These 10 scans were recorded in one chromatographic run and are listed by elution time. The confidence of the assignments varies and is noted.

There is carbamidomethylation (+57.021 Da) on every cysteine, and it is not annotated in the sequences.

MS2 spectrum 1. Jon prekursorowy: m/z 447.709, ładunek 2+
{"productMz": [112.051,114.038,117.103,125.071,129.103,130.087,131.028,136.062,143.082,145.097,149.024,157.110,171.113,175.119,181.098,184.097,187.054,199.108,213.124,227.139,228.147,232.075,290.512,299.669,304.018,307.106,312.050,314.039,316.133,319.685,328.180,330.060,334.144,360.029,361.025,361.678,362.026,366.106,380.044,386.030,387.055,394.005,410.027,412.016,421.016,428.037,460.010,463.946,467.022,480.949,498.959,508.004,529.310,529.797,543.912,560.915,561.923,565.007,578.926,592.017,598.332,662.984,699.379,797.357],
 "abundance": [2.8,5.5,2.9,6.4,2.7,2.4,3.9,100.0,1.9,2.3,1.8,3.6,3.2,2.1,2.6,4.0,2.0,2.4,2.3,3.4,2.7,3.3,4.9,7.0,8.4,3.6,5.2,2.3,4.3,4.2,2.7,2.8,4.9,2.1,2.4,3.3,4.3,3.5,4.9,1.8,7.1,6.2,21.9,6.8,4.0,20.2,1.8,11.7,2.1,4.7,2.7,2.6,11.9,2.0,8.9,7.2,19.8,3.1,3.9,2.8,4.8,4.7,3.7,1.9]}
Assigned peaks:
m/z 175.12: y(1)
m/z 529.31: y(5)
m/z 797.36: y(7)
m/z 199.11: b(2)
m/z 366.11: b(3)
m/z 157.11: y(1)-H2O
m/z 598.33: y(6)-H3PO4
m/z 299.67: y(6)-H3PO4^2+
m/z 699.38: y(7)-H3PO4
m/z 181.10: b(2)-H2O
m/z 171.11: a(2)
Sequence: PTS[+79.9663]PGSLR
Reliability: 55%

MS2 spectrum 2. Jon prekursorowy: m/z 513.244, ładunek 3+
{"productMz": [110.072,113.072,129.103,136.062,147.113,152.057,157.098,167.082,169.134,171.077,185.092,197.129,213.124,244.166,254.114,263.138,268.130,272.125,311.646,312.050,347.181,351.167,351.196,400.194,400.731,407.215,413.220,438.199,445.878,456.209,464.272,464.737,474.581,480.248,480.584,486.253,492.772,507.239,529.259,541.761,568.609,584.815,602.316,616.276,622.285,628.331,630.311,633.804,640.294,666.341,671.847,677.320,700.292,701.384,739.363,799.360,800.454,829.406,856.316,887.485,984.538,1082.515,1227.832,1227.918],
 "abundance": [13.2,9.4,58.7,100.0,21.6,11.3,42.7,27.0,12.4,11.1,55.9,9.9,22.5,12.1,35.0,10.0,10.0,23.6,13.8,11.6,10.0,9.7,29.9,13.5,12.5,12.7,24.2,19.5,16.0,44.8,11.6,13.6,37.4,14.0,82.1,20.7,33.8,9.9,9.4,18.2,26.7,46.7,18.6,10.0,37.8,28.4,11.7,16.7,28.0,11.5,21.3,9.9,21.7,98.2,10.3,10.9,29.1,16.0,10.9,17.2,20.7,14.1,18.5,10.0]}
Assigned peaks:
m/z 147.11: y(1)
m/z 700.29: y(5)
m/z 799.36: y(6)
m/z 1082.52: y(9)
m/z 541.76: y(9)^2+
m/z 633.80: y(11)^2+
m/z 677.32: y(12)^2+
m/z 185.09: b(2)
m/z 272.13: b(3)
m/z 456.21: b(5)
m/z 640.29: b(7)
m/z 739.36: b(8)
m/z 129.10: y(1)-H2O
m/z 602.32: y(5)-H3PO4
m/z 701.38: y(6)-H3PO4
m/z 351.20: y(6)-H3PO4^2+
m/z 800.45: y(7)-H3PO4
m/z 400.73: y(7)-H3PO4^2+
m/z 887.49: y(8)-H3PO4
m/z 984.54: y(9)-H3PO4
m/z 492.77: y(9)-H3PO4^2+
m/z 584.82: y(11)-H3PO4^2+
m/z 628.33: y(12)-H3PO4^2+
m/z 671.85: y(13)-H3PO4^2+
m/z 167.08: b(2)-H2O
m/z 254.11: b(3)-H2O
m/z 351.17: b(4)-H2O
m/z 438.20: b(5)-H2O
m/z 622.29: b(7)-H2O
m/z 157.10: a(2)
m/z 480.58: precursor-H3PO4^3+
m/z 507.24: precursor-H2O^3+
Sequence: PSSPSPSVVS[+79.9663]EKEK
Reliability: 99%
Modifications: phosphorylation on S10
Matched intensity: 64%
Taxon: Homo sapiens

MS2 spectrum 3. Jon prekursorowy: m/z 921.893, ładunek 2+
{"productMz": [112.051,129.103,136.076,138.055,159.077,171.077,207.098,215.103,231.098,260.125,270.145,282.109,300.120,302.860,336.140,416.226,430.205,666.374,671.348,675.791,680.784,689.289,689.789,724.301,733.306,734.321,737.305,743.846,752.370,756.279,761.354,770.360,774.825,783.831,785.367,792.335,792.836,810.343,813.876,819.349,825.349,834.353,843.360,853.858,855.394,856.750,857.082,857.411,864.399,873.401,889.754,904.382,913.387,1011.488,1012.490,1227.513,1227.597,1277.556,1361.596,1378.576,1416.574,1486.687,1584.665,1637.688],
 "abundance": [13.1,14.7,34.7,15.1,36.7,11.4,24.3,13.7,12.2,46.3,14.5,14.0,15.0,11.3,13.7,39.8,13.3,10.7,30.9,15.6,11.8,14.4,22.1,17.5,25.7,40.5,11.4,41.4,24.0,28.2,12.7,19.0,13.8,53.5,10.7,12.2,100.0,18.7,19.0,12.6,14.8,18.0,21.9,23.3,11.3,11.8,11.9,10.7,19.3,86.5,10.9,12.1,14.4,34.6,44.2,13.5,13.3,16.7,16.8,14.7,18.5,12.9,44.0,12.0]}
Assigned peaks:
m/z 207.10: y(2)
m/z 336.14: y(3)
m/z 734.32: y(7)
m/z 792.34: y(15)^2+
m/z 159.08: b(2)
m/z 260.13: b(3)
m/z 857.41: b(9)
m/z 1277.56: b(13)
m/z 1011.49: b(11)-H3PO4
m/z 853.86: b(17)-NH3^2+
m/z 913.39: precursor-NH3^2+
m/z 270.15: internal ATP
m/z 430.21: internal TDGR
Sequence: SATPATDGRAT[+79.9663]PATEEST
Reliability: 60%
Alternative assignments: SATPAT[+79.9663]DGRATPATEEST (5%)
The site of the modification is ambiguous.

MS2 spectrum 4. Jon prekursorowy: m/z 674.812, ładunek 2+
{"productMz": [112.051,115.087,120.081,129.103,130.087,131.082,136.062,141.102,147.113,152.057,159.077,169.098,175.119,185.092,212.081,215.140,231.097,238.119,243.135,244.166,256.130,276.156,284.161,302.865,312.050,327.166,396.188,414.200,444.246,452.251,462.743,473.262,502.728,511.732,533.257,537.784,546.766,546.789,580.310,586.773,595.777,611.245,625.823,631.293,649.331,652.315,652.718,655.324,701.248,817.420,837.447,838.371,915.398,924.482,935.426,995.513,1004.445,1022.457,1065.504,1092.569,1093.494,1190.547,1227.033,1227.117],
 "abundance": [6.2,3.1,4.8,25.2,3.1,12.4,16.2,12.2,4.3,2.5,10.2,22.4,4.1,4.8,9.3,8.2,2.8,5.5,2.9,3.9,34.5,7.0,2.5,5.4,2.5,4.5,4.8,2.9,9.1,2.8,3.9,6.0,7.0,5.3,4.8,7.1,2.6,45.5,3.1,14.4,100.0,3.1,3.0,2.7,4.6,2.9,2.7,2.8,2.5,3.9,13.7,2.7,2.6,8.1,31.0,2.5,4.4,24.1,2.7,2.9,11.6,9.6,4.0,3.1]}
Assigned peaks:
m/z 276.16: y(2)
m/z 444.25: y(4)
m/z 611.25: y(5)
m/z 838.37: y(7)
m/z 935.43: y(8)
m/z 1022.46: y(9)
m/z 511.73: y(9)^2+
m/z 1093.49: y(10)
m/z 1190.55: y(11)
m/z 595.78: y(11)^2+
m/z 631.29: y(12)^2+
m/z 159.08: b(2)
m/z 256.13: b(3)
m/z 327.17: b(4)
m/z 414.20: b(5)
m/z 837.45: y(8)-H3PO4
m/z 924.48: y(9)-H3PO4
m/z 1004.45: y(9)-H2O
m/z 462.74: y(9)-H3PO4^2+
m/z 502.73: y(9)-H2O^2+
m/z 995.51: y(10)-H3PO4
m/z 1092.57: y(11)-H3PO4
m/z 546.79: y(11)-H3PO4^2+
m/z 586.77: y(11)-H2O^2+
m/z 238.12: b(3)-H2O
m/z 396.19: b(5)-H2O
m/z 131.08: a(2)
m/z 625.82: precursor-H3PO4^2+
m/z 141.10: internal AP-CO
m/z 169.10: internal AP
m/z 185.09: internal SP
m/z 284.16: internal SPV
m/z 452.25: internal PASPV
m/z 580.31: internal PASPVQ
Sequence: SAPASPVQS[+79.9663]PAKE
Reliability: 99%
Modifications: phosphorylation on S9
Matched intensity: 73%
Taxon: Homo sapiens
Termini: one end was not made by the enzyme

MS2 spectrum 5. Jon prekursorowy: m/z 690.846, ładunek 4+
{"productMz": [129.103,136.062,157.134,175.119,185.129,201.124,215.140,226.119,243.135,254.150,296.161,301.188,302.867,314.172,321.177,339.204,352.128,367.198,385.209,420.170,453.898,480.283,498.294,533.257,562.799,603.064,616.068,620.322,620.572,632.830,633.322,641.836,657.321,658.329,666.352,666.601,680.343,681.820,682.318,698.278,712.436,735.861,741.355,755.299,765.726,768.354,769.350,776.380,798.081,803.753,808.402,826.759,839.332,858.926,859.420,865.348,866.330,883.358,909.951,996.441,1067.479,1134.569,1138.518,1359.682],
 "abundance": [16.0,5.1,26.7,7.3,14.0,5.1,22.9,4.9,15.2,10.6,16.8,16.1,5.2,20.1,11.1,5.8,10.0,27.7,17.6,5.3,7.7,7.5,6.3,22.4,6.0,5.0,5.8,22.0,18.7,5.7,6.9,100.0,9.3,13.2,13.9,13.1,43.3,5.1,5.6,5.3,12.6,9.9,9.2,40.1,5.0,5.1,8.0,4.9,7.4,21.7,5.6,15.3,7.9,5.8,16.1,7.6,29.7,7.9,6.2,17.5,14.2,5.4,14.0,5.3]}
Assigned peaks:
m/z 321.18: y(3)
m/z 533.26: y(5)
m/z 776.38: y(7)
m/z 1134.57: y(11)
m/z 1359.68: y(13)
m/z 680.34: y(13)^2+
m/z 453.90: y(13)^3+
m/z 808.40: y(15)^2+
m/z 858.93: y(16)^2+
m/z 803.75: y(22)^3+
m/z 603.06: y(22)^4+
m/z 859.42: y(23)^3+
m/z 185.13: b(2)
m/z 352.13: b(3)
m/z 129.10: y(1)-H2O
m/z 735.86: y(14)-NH3^2+
m/z 254.15: b(3)-H3PO4
m/z 157.13: a(2)
m/z 666.35: precursor-H3PO4^4+
m/z 666.60: precursor-H3PO4^4+ isotope
Sequence: ALS[+79.9663]PQRPLTTQQPQSGTLKDPDSSK
Reliability: 90%
Modifications: phosphorylation on S3
Matched intensity: 31%
Taxon: Homo sapiens
Termini: one end was not made by the enzyme

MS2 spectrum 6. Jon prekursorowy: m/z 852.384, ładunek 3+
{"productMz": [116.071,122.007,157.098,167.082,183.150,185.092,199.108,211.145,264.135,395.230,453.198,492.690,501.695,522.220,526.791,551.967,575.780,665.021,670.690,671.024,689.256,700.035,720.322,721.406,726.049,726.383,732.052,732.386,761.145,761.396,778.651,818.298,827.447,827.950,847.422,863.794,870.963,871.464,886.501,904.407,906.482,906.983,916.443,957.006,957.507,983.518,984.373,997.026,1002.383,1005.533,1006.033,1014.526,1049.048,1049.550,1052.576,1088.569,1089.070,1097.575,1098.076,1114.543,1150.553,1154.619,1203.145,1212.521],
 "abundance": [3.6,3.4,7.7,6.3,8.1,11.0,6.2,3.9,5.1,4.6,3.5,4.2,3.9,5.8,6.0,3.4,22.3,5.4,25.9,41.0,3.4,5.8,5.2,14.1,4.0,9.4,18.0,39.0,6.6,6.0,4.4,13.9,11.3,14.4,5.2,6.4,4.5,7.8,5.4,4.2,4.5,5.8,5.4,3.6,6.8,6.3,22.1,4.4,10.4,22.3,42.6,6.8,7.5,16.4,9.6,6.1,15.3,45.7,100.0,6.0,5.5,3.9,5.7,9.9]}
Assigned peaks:
m/z 395.23: y(7)^2+
m/z 886.50: y(8)
m/z 1150.55: y(10)
m/z 575.78: y(10)^2+
m/z 1052.58: y(10)-H3PO4
m/z 526.79: y(10)-H3PO4^2+
Sequence: YSEPEQQEGASAGAPS[+79.9663]PTLELASR
Reliability: 35%

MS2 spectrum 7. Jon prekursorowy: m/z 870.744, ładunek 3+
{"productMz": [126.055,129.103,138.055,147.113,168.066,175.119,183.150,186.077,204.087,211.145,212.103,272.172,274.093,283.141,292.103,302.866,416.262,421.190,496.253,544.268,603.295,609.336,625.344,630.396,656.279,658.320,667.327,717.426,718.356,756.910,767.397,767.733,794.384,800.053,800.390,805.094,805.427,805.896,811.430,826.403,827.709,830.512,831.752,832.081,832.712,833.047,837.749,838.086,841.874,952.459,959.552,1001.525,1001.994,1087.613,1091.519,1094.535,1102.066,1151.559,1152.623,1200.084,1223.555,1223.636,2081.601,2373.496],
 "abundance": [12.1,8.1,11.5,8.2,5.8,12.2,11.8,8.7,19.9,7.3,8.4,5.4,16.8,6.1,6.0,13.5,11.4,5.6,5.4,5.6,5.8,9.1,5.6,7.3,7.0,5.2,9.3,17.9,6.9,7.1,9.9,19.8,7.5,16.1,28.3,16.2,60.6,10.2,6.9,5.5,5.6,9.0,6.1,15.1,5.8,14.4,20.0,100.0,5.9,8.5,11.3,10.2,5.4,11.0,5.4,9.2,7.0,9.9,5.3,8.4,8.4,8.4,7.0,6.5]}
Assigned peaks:
m/z 175.12: y(1)
m/z 416.26: y(3)
m/z 630.40: y(5)
m/z 717.43: y(6)
m/z 830.51: y(7)
m/z 959.55: y(8)
m/z 1087.61: y(9)
m/z 832.71: y(22)^3+
m/z 211.15: b(2)
m/z 609.34: b(6)
m/z 544.27: b(11)-H3PO4^2+
m/z 656.28: b(13)-H3PO4^2+
m/z 183.15: a(2)
m/z 837.75: precursor-H3PO4^3+
m/z 833.05: y(22)^3+ isotope
m/z 838.09: precursor-H3PO4^3+ isotope
Sequence: IPNANVSGS[+79.9663]HQGS[+79.9663]IQELSTIQIR picked at isotope +1
Reliability: 50%
Alternative assignments: IPNANVS[+79.9663]GSHQGS[+79.9663]IQELSTIQIR picked at isotope +1 (40%)
The site of the modification is ambiguous.
Taxon: Homo sapiens

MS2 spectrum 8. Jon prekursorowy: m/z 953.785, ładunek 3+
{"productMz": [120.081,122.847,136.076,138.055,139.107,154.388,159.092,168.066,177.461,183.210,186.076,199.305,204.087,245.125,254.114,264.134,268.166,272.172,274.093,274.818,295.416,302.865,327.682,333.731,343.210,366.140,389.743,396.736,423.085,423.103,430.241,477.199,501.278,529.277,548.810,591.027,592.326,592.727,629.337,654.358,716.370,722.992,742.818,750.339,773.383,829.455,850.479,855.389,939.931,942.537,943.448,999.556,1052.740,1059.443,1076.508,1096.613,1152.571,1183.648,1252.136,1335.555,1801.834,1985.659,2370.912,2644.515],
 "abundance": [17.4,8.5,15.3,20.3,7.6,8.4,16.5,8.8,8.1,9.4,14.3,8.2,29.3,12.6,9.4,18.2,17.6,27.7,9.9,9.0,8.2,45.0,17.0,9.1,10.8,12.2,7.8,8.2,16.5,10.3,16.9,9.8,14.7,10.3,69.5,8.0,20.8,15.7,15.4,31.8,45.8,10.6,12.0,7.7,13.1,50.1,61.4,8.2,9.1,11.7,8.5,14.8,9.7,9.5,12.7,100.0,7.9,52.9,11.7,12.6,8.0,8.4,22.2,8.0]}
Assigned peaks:
m/z 272.17: y(2)
m/z 343.21: y(3)
m/z 430.24: y(4)
m/z 501.28: y(5)
m/z 629.34: y(6)
m/z 716.37: y(7)
m/z 829.46: y(8)
m/z 942.54: y(9)
m/z 999.56: y(10)
m/z 1096.61: y(11)
m/z 548.81: y(11)^2+
m/z 1183.65: y(12)
m/z 592.33: y(12)^2+
m/z 1059.44: b(10)
m/z 268.17: internal PGI
m/z 159.09: imm(W)
Sequence: STSPPPS[+79.9663]PEVWADSRSPGIISQASAPR picked at isotope +2
Reliability: 35%
Alternative assignments: STS[+79.9663]PPPSPEVWADSRSPGIISQASAPR picked at isotope +2 (25%); S[+79.9663]TSPPPSPEVWADSRSPGIISQASAPR picked at isotope +2 (15%); ST[+79.9663]SPPPSPEVWADSRSPGIISQASAPR picked at isotope +2 (5%)
The site of the modification is ambiguous.

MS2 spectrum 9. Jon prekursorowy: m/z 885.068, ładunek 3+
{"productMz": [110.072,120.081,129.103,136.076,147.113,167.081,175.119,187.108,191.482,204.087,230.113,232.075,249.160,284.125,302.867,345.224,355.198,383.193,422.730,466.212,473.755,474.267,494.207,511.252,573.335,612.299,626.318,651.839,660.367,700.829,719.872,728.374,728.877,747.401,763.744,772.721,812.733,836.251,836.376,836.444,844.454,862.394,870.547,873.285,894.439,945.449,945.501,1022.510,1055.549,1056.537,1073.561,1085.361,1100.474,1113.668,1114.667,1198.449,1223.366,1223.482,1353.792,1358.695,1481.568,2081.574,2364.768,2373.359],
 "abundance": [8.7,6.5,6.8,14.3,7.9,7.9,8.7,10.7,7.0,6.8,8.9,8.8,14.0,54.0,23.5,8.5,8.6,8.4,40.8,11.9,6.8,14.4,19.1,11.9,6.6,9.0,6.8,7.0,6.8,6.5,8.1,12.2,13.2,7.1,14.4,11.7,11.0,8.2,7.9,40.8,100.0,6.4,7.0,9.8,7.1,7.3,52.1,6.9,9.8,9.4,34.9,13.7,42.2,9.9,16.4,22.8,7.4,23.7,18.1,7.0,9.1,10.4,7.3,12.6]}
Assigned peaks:
m/z 175.12: y(1)
m/z 345.22: y(3)
m/z 474.27: y(4)
m/z 573.34: y(5)
m/z 660.37: y(6)
m/z 747.40: y(7)
m/z 844.45: y(8)
m/z 422.73: y(8)^2+
m/z 945.50: y(9)
m/z 1073.56: y(10)
m/z 1358.70: y(13)
m/z 728.37: y(14)^2+
m/z 494.21: b(4)
m/z 873.29: b(7)
m/z 1085.36: b(9)
m/z 1198.45: b(10)
m/z 1481.57: b(13)
m/z 1055.55: y(10)-H2O
m/z 1056.54: y(10)-NH3
m/z 1100.47: b(10)-H3PO4
m/z 249.16: a(2)
m/z 466.21: a(4)
m/z 187.11: internal SV
m/z 230.11: internal QT
m/z 284.13: internal PAD
m/z 383.19: internal PADV
m/z 511.25: internal PADVQ
m/z 612.30: internal PADVQT
m/z 136.08: imm(Y)
m/z 728.88: y(14)^2+ isotope
Sequence: YIGCPS[+79.9663]DPDLPADVQTPSSVELGR
Reliability: 98%
Modifications: phosphorylation on S6
Matched intensity: 62%
Taxon: Homo sapiens
Termini: one end was not made by the enzyme

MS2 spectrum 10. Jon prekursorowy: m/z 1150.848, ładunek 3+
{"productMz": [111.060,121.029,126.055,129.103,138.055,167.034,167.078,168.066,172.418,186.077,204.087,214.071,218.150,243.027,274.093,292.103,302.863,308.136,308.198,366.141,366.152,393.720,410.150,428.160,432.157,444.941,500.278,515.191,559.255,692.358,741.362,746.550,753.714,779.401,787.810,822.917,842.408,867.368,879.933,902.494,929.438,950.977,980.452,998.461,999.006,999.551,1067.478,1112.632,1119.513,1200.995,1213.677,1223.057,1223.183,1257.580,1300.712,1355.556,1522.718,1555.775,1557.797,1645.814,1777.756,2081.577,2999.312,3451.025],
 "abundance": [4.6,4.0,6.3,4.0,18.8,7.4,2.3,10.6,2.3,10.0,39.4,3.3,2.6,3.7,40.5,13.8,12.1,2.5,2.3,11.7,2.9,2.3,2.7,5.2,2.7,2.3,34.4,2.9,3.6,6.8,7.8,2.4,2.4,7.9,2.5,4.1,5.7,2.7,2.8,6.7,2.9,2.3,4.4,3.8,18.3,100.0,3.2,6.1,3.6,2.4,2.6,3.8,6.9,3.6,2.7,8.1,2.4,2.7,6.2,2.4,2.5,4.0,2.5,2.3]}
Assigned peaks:
m/z 218.15: y(2)
m/z 692.36: y(7)
m/z 902.49: y(9)
m/z 999.55: y(10)
m/z 500.28: y(10)^2+
m/z 1112.63: y(11)
m/z 1213.68: y(12)
m/z 1300.71: y(13)
m/z 1557.80: y(15)
m/z 779.40: y(15)^2+
m/z 822.92: y(16)^2+
m/z 999.01: y(20)^2+
m/z 129.10: y(1)-H2O
m/z 741.36: b(7)-H3PO4
m/z 842.41: b(8)-H3PO4
m/z 929.44: b(9)-H3PO4
m/z 1355.56: b(13)-H3PO4
m/z 308.20: internal LPP
m/z 432.16: internal SSPC
m/z 559.26: internal PCSTL
Sequence: IS[+79.9663]PCSTLTSSTAS[+79.9663]PPASSPCSTLPPISTNATAK picked at isotope +1
Reliability: 45%
Alternative assignments: ISPCS[+79.9663]TLTSSTAS[+79.9663]PPASSPCSTLPPISTNATAK picked at isotope +1 (10%); IS[+79.9663]PCSTLTSS[+79.9663]TASPPASSPCSTLPPISTNATAK picked at isotope +1 (5%)
The site of the modification is ambiguous.

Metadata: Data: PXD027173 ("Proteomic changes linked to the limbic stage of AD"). Sample: Homo sapiens. Cryostat sections lysed in SDS/DTT, alkylated, ethanol precipitated; lysines chemically acetylated with NAS-d3 for global/acetylome, or Fe(III)-IMAC phosphopeptide enrichment; tryptic digestion; nanoLC C18 on Q Exactive HF-X, top20 or top15 DDA. Experimental condition: material: brain tissue, entorhinal cortex; clinical group: Alzheimer's disease (Braak stage III-IV); extract: Fe(III)-IMAC phosphopeptide enrichment. Protein cleavage by trypsin. Fragmentation technique: HCD.